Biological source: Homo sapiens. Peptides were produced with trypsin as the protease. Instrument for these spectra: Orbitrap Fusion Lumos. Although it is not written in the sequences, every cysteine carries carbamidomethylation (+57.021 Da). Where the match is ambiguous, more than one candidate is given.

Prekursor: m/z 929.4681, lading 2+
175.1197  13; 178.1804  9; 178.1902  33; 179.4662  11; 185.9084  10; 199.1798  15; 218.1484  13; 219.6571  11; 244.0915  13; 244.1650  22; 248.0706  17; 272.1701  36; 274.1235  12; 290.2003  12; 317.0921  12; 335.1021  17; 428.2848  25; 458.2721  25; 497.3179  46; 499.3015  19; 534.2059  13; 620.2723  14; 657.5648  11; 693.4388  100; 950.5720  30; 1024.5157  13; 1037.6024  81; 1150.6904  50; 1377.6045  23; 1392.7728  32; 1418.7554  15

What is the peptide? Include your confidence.
- SCSMNQLSSGIPVPKPR [confident, 99%]

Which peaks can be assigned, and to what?
175.1197: y1; 248.0706: b2; 272.1701: y2; 317.0921: b3-H2O; 335.1021: b3; 497.3179: y4; 693.4388: y6; 950.5720: y9; 1037.6024: y10; 1150.6904: y11; 1392.7728: y13

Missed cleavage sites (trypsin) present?
None were missed.

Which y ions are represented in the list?
y1, y2, y4, y6, y9, y10, y11 and y13.

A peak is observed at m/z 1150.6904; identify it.
The peak at m/z 1150.6904 is assigned to y11, which represents the last 11 residues (LSSGIPVPKPR), charge 1+.